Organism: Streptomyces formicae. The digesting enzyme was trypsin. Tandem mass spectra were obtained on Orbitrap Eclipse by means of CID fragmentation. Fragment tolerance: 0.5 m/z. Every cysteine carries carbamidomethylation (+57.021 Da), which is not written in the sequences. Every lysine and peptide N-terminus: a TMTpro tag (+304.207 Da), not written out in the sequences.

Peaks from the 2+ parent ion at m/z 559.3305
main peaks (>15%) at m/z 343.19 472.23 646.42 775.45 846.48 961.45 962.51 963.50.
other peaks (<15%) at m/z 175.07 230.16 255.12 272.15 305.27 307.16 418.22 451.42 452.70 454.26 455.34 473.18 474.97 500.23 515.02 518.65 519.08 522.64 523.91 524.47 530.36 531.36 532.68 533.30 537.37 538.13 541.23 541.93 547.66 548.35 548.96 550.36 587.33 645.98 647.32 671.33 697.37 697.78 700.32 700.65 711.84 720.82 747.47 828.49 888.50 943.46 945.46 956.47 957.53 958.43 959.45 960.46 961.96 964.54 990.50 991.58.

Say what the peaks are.
  175.07 y1 +R
  272.15 y2 +P
  343.19 y3 +A
  472.23 y4 +E
  700.32 y6 +LD
  418.22 b1 +L
  531.36 b2 +L
  646.42 b3 +D
  775.45 b4 +E
  846.48 b5 +A
  943.46 b6 +P
  255.12 y2-NH3
  454.26 y4-H2O
  550.36 precursor-H2O++
  455.34 y4-H2O M+1
  473.18 y4 M+1
  647.32 b3 M+1

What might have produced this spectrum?
  LLDEAPR 99%

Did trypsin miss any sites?
Zero.